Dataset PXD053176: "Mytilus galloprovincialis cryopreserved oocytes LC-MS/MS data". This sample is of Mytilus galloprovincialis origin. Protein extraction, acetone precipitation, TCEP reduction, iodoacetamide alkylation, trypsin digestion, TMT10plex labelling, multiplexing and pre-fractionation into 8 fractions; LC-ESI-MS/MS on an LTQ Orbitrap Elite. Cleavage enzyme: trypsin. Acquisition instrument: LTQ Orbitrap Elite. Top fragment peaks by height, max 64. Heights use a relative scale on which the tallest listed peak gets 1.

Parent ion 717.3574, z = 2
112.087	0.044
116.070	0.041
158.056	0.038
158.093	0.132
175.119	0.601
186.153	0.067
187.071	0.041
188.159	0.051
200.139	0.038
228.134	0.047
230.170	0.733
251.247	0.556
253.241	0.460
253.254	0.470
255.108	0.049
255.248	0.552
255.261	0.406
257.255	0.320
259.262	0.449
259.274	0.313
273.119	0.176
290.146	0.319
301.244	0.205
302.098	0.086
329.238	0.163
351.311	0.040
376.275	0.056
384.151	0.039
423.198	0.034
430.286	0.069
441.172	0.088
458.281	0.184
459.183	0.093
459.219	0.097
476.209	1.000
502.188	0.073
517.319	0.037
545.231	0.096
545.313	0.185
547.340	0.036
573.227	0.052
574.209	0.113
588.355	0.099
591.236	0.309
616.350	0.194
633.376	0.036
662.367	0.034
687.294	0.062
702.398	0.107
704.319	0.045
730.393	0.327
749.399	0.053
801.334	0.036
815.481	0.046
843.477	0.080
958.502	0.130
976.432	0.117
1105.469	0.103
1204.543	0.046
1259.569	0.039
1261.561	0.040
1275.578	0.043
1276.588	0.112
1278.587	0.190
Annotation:
m/z 476.21: y4+
m/z 230.17: intact tag
m/z 175.12: y1+
m/z 730.39: b5+
m/z 290.15: y2+
m/z 591.24: y5+
m/z 301.24: a1+
m/z 616.35: b4+
m/z 545.31: b3+
m/z 458.28: b2+
m/z 273.12: y2-NH3+
m/z 329.24: b1+
m/z 158.09: y1-NH3+
m/z 958.50: b7+
m/z 976.43: y9+
m/z 574.21: y5-NH3+
m/z 702.40: a5+
m/z 1105.47: y10+
m/z 588.36: a4+
m/z 459.18: y4-NH3+
m/z 302.10: int N(deam)GE
m/z 843.48: b6+
m/z 430.29: a2+
m/z 687.29: y6-NH3+
m/z 573.23: y5-H2O+
m/z 228.13: int NL
m/z 815.48: a6+
m/z 704.32: y6+
m/z 112.09: R-NH3 immonium
m/z 187.07: int GE
m/z 200.14: int NL-CO
m/z 517.32: a3+
m/z 801.33: y7-NH3+
Likeliest peptide: (tmt)-VESANLN(deam)GEDR
Est. probability: 99%
Competing matches: none close
Modified residues: a TMT 6/10/11-plex tag on the N-terminus and deamidation on N7
Chemical formula: C55[13C]4H97N16[15N]O24
Calculated mass: 1432.6997 Da
Error: +0.4 ppm
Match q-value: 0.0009
Species: Mytilus galloprovincialis